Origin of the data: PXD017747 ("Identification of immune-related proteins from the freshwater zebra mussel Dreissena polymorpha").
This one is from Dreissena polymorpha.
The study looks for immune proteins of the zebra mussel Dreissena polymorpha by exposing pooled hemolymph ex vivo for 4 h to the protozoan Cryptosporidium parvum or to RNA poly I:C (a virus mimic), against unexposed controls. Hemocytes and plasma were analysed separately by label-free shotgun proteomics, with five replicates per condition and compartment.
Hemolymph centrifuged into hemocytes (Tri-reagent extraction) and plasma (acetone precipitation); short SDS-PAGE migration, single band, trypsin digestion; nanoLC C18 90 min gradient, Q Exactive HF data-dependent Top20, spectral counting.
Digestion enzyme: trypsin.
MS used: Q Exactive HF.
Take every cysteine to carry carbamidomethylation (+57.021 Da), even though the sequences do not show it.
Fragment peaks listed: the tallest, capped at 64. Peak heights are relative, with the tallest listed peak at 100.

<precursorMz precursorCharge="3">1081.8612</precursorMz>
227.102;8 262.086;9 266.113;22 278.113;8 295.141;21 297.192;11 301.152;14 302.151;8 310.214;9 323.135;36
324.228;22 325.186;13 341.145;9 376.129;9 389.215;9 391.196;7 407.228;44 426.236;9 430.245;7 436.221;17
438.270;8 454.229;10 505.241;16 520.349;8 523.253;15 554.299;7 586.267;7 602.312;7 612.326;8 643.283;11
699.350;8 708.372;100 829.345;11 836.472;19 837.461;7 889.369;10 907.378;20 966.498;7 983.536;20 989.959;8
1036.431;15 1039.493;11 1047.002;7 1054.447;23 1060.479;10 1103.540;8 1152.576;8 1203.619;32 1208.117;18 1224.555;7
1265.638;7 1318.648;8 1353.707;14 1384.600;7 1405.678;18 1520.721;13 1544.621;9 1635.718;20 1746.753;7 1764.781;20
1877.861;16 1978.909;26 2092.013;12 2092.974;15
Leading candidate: not identified
Observed mass: 3242.562 Da